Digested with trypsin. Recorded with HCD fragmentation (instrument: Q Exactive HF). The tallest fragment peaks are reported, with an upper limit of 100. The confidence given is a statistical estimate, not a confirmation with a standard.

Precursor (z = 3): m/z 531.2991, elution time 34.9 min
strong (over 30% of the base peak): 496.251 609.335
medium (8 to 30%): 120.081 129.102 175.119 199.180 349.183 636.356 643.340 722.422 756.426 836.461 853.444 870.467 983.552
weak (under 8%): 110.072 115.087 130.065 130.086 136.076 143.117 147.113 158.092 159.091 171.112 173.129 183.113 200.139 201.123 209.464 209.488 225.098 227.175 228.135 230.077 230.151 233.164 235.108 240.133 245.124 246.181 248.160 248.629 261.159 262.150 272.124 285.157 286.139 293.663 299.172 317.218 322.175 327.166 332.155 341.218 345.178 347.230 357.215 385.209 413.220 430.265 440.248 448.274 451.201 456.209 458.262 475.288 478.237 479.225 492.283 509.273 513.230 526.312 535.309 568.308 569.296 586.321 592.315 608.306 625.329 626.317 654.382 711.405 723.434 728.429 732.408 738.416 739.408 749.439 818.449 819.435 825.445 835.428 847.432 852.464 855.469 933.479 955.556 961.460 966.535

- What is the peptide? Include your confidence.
  1) KTDIQGLNLLFSSR: 0.99

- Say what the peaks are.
  120.081  Imm-F
143.117  int(GL-28)
158.092  y1-17
171.112  int(GL)
175.119  y1
199.180  int(LL-28)
200.139  int(LN-28)
227.175  int(LL)
228.135  int(LN)
230.151  b2
233.164  int(LF-28)
235.108  int(FS)
245.124  y2-17
248.629  y4^2+
261.159  int(LF)
262.150  y2
285.157  int(GLN)
293.663  b5^2+
299.172  int(IQG)
322.175  b6^2+
327.166  b3-18
332.155  y3-17
341.218  int(LNL)
345.178  b3
349.183  y3
430.265  a4
440.248  b4-18
458.262  b4
478.237  y4-18
479.225  y4-17
492.283  b9^2+
496.251  y4
568.308  b5-18
569.296  b5-17
586.321  b5
592.315  y5-17
609.335  y5
625.329  b6-18
626.317  b6-17
643.340  b6
722.422  y6
728.429  a7
738.416  b7-18
739.408  b7-17
756.426  b7
818.449  y7-18
819.435  y7-17
836.461  y7
852.464  b8-18
853.444  b8-17
870.467  b8
955.556  a9
966.535  b9-17
983.552  b9